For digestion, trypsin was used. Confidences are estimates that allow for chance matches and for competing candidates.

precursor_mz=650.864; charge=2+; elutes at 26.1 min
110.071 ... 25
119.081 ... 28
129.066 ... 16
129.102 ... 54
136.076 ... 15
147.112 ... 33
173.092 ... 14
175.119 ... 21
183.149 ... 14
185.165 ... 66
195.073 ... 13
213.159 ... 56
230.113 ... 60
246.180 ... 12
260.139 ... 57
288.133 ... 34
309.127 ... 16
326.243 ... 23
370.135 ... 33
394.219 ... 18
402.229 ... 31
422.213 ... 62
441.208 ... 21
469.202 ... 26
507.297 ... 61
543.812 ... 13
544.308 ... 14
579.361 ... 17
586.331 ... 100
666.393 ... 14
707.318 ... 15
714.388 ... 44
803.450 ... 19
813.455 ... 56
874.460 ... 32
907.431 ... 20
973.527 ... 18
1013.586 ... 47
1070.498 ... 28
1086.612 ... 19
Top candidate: TWPLHSPHVVK (75%); or TWPIHSPHVVK (20%)
These differ only by I and L, which have the same mass.
Annotated peaks, taking the likeliest candidate: 110.071: imm. H | 129.102: y1-H2O | 147.112: y1 | 246.180: y2 | 260.139: a2 | 288.133: b2 | 402.229: y7 2+ | 507.297: y9 2+ | 579.361: y5 | 666.393: y6 | 803.450: y7 | 1013.586: y9
Likely co-fragmented peptide: VILVGNEEAVKK (2+, m/z 649.89): 213.159: b2 | 326.243: b3 | 874.460: y8 | 973.527: y9 | 1086.612: y10